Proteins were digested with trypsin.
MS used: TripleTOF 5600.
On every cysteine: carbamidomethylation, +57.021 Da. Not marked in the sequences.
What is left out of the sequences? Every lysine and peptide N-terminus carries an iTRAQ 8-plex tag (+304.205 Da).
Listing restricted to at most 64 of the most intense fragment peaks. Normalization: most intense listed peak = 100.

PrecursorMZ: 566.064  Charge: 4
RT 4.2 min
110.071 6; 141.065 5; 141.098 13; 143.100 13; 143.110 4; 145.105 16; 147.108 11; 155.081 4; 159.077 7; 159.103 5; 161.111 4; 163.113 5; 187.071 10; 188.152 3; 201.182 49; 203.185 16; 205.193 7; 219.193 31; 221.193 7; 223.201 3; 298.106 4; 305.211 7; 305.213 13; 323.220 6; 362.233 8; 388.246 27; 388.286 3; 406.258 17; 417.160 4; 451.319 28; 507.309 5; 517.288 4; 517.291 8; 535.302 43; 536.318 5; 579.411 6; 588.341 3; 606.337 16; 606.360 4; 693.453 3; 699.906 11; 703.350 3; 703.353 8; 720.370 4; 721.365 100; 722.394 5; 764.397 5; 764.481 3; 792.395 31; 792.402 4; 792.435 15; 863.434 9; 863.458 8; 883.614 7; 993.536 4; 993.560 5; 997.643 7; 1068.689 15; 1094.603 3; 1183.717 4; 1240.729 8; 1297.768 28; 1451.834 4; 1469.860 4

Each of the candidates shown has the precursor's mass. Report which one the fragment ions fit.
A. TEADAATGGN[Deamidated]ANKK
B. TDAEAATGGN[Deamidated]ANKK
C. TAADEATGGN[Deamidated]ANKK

A.

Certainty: 95%
Identified fragments: y1 +K = 451.319, y2 +K = 883.614, y3 +N = 997.643, y4 +A = 1068.689, y5 +N[Deamidated] = 1183.717, y6 +G = 1240.729, y7 +G = 1297.768, y8(2+) +T = 699.906, y9 +A = 1469.860, b1 +T = 406.258, b2 +E = 535.302, b3 +A = 606.337, b4 +D = 721.365, b5 +A = 792.402, b6 +A = 863.434, y9-H2O = 1451.834, b2-H2O = 517.291, b4-H2O = 703.353, a2 = 507.309, int TG-H2O = 141.065, int TG = 159.077, int AD = 187.071, tag ion = 305.211